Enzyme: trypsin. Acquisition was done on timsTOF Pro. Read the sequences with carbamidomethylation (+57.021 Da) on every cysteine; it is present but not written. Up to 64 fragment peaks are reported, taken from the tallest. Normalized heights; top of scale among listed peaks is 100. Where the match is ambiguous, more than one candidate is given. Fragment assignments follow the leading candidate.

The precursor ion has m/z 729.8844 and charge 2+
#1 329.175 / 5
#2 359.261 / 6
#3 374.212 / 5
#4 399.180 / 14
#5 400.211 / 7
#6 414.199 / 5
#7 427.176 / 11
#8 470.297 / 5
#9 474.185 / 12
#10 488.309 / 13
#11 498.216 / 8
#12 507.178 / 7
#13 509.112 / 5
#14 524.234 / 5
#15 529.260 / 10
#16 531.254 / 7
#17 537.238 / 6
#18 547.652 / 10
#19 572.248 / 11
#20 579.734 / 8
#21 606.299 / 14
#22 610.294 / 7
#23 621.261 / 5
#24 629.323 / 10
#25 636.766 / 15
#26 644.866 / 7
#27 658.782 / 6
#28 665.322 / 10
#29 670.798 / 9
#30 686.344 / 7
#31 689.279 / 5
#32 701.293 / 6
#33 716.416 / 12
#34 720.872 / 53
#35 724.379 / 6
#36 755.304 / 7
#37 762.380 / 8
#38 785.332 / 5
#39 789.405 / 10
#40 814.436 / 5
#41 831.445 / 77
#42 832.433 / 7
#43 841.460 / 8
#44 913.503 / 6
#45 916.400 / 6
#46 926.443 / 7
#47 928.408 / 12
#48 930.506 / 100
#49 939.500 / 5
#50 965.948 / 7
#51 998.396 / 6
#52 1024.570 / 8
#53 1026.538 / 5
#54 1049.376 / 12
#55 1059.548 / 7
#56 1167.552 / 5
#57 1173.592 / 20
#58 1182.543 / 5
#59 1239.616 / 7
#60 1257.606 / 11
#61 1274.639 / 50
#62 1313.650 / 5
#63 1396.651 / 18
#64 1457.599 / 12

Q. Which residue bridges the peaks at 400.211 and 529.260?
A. Here the gap is 129.049, a match for glutamate (E) with its residue mass of 129.043.

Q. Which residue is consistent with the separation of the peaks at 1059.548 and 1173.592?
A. Gap: 114.044 | Match: asparagine (N) | Residue mass: 114.043

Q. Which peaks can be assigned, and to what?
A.
ion	m/z
y8	930.506
y7	831.445
parent-H2O++	720.872
y11	1274.639
y10	1173.592
y4	488.309
y6	716.416
y11-NH3	1257.606
b5	529.260
b4	400.211
y9	1059.548
y3	359.261
y4-H2O	470.297

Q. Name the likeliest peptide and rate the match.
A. ALTNEVDDLEIVK
Estimated probability: 99%

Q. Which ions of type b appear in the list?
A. b4 and b5.